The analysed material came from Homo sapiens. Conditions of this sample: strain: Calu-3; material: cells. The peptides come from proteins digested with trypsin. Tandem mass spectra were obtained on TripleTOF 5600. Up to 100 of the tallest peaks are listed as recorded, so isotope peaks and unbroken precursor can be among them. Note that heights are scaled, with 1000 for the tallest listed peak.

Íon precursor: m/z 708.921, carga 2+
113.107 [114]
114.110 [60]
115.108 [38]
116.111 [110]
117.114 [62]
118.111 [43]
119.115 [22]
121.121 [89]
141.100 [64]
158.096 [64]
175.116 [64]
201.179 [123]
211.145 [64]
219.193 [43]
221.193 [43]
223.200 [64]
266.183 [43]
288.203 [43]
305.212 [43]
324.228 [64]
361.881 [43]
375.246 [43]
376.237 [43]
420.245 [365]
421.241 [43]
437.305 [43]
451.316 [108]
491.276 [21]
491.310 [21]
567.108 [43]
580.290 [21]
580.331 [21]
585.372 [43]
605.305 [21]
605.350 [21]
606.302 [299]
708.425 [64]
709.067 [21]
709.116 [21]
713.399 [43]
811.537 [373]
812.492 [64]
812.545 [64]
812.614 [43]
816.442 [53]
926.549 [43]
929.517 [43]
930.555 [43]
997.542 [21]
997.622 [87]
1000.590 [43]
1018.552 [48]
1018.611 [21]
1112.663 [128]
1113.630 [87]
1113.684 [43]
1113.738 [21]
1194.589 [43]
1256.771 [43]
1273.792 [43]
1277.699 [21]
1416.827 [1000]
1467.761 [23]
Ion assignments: 113.11 -> tag reporter | 114.11 -> tag reporter | 115.11 -> tag reporter | 116.11 -> tag reporter | 117.11 -> tag reporter | 118.11 -> tag reporter | 119.12 -> tag reporter | 121.12 -> tag reporter | 175.12 -> y1 | 288.20 -> y2 | 305.21 -> whole tag | 324.23 -> int. PIL | 420.25 -> b1 | 491.28 -> b2 | 606.30 -> b3 | 811.54 -> y7 | 812.55 -> y7 isotope | 816.44 -> b5 | 926.55 -> y8 | 929.52 -> b6 | 997.62 -> y9 | 1416.83 -> precursor
Matches:
* (+304.21)-DADPILISLR, near certain, 99%
Explained intensity: 62%
Backbone bonds with an ion: 7 of 9
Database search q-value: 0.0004
Precursor neutral mass: 1415.827 Da
Order not fixed by the main ion series: P4-I5, I7-S8